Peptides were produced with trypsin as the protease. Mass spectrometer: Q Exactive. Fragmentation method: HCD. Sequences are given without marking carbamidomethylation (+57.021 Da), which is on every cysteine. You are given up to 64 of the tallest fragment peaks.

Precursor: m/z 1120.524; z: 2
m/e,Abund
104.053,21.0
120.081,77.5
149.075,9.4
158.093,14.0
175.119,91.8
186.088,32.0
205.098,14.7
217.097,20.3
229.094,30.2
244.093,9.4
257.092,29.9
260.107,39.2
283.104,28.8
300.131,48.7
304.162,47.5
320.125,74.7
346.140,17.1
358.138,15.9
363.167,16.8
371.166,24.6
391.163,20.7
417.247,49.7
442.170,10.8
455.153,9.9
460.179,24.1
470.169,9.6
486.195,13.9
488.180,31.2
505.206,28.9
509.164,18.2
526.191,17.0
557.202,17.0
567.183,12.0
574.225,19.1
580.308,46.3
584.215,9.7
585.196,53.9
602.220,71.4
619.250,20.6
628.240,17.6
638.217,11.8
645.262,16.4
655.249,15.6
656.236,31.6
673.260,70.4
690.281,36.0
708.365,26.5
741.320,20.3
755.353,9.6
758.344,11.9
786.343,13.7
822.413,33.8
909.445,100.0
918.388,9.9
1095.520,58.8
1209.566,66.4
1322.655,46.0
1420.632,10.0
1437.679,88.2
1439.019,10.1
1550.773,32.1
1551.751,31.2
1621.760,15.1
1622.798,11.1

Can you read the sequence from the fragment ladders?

The precursor ion (m/z 1120.524, charge 2+) has a neutral mass of 2239.033 Da.

y series | from C-terminus | start H2O + H+ (19.018):
y1 175.119: +156.101 = R
y2 304.162: +129.043 = E
y3 417.247: +113.085 = L/I
y4 580.308: +163.061 = Y
y5 708.365: +128.057 = Q
y6 822.413: +114.048 = N
y7 909.445: +87.032 = S
y8 1095.520: +186.075 = W
y9 1209.566: +114.046 = N
y10 1322.655: +113.089 = L/I
y11 1437.679: +115.024 = D
y12 1550.773: +113.094 = L/I
What is left from the last y ion to MH+: 689.27 = residues left unassigned

The b series is read from the N-terminus and starts from a proton (1.007):
b2 205.098: +204.091 = perhaps F + G (order unknown)
b3 320.125: +115.027 = D
b4 391.163: +71.038 = A
b5 505.206: +114.043 = N
b6 619.250: +114.044 = N
b7 690.281: +71.031 = A
b9 918.388: +228.107 = perhaps D + L/I, or E + V, or M + P (order unknown)

Sequence with mass gaps: [204.091 Da]DANNALDLNWSNQYLER. I and L are not distinguished.

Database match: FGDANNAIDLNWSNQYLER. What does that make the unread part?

- FG: calculated 204.090, observed 204.091
Whole peptide: calculated 2239.029 Da, measured 2239.033.

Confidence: 99%
Ions assigned:
- 175.119: y1
- 304.162: y2
- 417.247: y3
- 580.308: y4
- 708.365: y5
- 822.413: y6
- 909.445: y7
- 1095.520: y8
- 1209.566: y9
- 1322.655: y10
- 1437.679: y11
- 1550.773: y12
- 205.098: b2
- 320.125: b3
- 391.163: b4
- 505.206: b5
- 619.250: b6
- 690.281: b7
- 918.388: b9
- 158.093: y1-NH3
- 488.180: b5-NH3
- 602.220: b6-NH3
- 673.260: b7-NH3
- 786.343: b8-NH3
- 363.167: a4
- 186.088: int AN
- 229.094: int NN
- 244.093: int GDA
- 300.131: int ANN
- 358.138: int GDAN
- 371.166: int ANNA
- 120.081: Imm-F